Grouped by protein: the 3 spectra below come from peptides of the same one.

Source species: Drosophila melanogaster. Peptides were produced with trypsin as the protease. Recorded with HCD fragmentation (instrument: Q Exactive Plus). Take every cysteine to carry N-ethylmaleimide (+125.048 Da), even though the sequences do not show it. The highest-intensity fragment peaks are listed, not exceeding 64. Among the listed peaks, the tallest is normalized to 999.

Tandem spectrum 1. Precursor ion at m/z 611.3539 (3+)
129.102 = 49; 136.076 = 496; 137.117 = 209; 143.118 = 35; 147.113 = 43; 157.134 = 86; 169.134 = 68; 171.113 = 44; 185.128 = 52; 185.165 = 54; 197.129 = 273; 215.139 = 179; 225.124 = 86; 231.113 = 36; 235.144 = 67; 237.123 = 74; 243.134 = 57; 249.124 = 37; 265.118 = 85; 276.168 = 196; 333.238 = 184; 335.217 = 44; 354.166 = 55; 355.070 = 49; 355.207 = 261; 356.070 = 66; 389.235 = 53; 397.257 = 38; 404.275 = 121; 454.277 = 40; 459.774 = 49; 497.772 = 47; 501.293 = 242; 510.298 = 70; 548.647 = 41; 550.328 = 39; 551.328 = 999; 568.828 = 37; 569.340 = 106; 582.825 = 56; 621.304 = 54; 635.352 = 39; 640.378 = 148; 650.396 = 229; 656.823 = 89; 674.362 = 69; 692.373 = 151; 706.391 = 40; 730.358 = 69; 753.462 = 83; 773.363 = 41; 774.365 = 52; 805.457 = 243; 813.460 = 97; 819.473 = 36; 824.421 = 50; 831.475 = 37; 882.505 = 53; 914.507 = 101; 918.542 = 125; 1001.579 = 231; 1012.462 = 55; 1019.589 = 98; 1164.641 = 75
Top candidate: VAPHSSIILTYVPVK(+8)AE
Assignment confidence: very high, 99%
Next best: none close
Peaks accounted for:
  136.076 Y immonium
  143.118 a(2)
  169.134 int VP-CO
  171.113 b(2)
  197.129 int VP
  215.139 int LT
  237.123 int TY-CO
  265.118 int TY
  276.168 y(5)++
  333.238 int PVK(+8)
  355.207 y(3)
  404.275 int PVK(+8)A
  454.277 y(4)
  459.774 b(9)++
  501.293 b(10)-H2O++
  510.298 b(10)++
  551.328 y(5)
  582.825 b(11)-H2O++
  635.352 int PHSSII
  650.396 y(6)
  674.362 b(7)-H2O
  692.373 b(7)
  805.457 b(8)
  813.460 y(7)
  831.475 y(15)++
  914.507 y(8)
  918.542 b(9)
  1001.579 b(10)-H2O
  1019.589 b(10)
  1164.641 b(11)-H2O

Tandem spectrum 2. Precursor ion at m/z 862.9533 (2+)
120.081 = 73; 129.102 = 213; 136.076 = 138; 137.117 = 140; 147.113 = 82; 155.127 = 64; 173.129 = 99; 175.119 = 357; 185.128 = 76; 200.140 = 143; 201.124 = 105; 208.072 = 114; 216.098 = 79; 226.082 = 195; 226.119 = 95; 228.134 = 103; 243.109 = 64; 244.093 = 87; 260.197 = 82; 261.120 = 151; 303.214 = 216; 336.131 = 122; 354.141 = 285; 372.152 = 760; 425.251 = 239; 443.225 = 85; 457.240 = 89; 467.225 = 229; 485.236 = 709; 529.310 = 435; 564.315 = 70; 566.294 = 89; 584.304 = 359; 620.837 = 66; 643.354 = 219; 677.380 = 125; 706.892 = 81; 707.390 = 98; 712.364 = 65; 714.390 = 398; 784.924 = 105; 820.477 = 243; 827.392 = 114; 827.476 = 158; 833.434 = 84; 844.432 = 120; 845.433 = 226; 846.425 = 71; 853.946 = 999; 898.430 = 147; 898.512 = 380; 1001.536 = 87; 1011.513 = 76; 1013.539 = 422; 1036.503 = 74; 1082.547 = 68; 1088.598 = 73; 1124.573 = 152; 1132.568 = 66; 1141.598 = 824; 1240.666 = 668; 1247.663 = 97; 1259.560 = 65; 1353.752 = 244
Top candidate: (ac)-NSQLVQDAIANPEKR
Assignment confidence: high, 85%
Next best: anything else (very low, 15%)
Peaks accounted for:
  175.119 y(1)
  185.128 int AI
  200.140 int VQ-CO
  216.098 a(2)
  226.082 b(2)-H2O
  228.134 int VQ
  244.093 b(2)
  303.214 y(2)
  354.141 b(3)-H2O
  372.152 b(3)
  457.240 a(4)
  467.225 b(4)-H2O
  485.236 b(4)
  529.310 y(4)
  566.294 b(5)-H2O
  584.304 b(5)
  620.837 y(11)++
  643.354 y(5)
  677.380 y(12)++
  712.364 b(6)
  714.390 y(6)
  784.924 y(14)++
  827.392 b(7)
  827.476 y(7)
  853.946 prec-H2O++
  898.430 b(8)
  898.512 y(8)
  1011.513 b(9)
  1013.539 y(9)
  1082.547 b(10)
  1124.573 y(10)-NH3
  1141.598 y(10)
  1240.666 y(11)
  1353.752 y(12)

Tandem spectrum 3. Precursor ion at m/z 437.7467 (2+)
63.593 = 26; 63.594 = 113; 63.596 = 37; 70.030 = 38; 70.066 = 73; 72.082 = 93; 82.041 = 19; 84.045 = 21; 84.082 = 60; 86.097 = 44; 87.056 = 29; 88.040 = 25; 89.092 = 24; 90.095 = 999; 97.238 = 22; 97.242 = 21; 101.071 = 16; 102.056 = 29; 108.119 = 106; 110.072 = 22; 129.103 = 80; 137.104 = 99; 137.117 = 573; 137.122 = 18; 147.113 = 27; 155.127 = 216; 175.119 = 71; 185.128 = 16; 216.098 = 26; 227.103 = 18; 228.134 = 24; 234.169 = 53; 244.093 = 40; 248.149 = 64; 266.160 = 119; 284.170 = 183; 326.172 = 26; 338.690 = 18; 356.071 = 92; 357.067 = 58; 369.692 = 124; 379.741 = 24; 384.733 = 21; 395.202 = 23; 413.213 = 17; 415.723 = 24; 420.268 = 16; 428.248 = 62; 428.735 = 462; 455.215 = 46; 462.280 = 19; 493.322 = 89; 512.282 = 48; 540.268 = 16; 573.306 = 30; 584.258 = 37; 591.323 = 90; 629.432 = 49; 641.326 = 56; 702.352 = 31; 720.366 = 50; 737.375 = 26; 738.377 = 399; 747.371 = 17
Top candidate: K(+8)PEVEEK(+8)
Assignment confidence: very high, 99%
Next best: none close
Peaks accounted for:
  70.066 P immonium
  72.082 V immonium
  84.045 E-H2O immonium
  102.056 E immonium
  137.117 y(1)-H2O
  155.127 y(1)
  234.169 b(2)
  266.160 y(2)-H2O
  284.170 y(2)
  326.172 int PEV
  369.692 y(6)++
  395.202 y(3)-H2O
  413.213 y(3)
  455.215 int PEVE
  462.280 b(4)
  512.282 y(4)
  584.258 int PEVEE
  591.323 b(5)
  641.326 y(5)
  702.352 b(6)-H2O
  720.366 b(6)
  738.377 y(6)

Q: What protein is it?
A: alpha-glucosidase (CD98hc, A0A0B4KGE4).

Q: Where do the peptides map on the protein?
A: KPEVEEK (226-232), NSQLVQDAIANPEKR (259-273), VAPHSSIILTYVPVKAE (613-629).

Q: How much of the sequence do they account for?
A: The peptides cover 39 of the 629 residues, i.e. 6%.